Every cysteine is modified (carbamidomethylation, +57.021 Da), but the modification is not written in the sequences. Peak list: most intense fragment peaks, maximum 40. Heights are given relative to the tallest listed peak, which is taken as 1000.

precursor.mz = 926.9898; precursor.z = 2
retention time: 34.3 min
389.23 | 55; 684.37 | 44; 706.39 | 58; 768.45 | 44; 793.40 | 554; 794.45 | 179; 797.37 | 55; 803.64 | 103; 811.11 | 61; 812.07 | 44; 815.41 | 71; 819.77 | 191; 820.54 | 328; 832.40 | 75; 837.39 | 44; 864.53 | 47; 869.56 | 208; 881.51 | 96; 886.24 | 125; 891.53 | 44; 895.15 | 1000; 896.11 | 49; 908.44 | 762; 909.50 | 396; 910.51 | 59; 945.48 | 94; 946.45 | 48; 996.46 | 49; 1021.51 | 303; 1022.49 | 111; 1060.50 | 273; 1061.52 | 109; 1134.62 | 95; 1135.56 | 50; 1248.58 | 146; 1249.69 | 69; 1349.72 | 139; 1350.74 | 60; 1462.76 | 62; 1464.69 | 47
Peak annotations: y8 (908.44); y7 (793.40); y8 iso1 (909.50); y9 (1021.51); b9 (1060.50); y15 2+ (869.56); y7 iso1 (794.45); y11 (1248.58); y12 (1349.72); y9 iso1 (1022.49); b9 iso1 (1061.52); y10 (1134.62); b8 (945.48); b7 (832.40); b7-NH3 (815.41); y11 iso1 (1249.69); y13 (1462.76); y12 iso1 (1350.74); y6 (706.39); y3 (389.23); y10 iso1 (1135.56); b8 iso1 (946.45); b13 (1464.69); y8-NH3 (891.53)
Match: DKM[+15.9949]LTNLIN[+0.9840]SGFILEK (prob. 99%)
Modifications: oxidation on M3 and deamidation on N9 | Molecular formula: C82H137N19O27S | Monoisotopic mass: 1851.9652 Da | Precursor error: -0.1 ppm | Backbone bonds with an ion: 10 of 15 | Species: Mycobacterium tuberculosis | Order not fixed by the main ion series: K2-M3, G11-I13, L14-K16

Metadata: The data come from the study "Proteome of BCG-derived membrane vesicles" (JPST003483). The specimen is from Mycobacterium tuberculosis variant bovis BCG. The proteomes of membrane vesicles (extracellular vesicles) from Mycobacterium bovis BCG were compared between two culture conditions: static culture in Sauton's medium, used for vaccine production, and planktonic culture in Mueller-Hinton II broth. Two samples came from each condition. Conditions of this sample: strain: BCG; material: membrane vesicles; extract: SDS-PAGE in-gel tryptic digest. Proteins were proteolysed with trypsin. Acquired on LTQ Orbitrap Velos Pro. Fragments were measured at unit resolution, so match them within 0.5 m/z.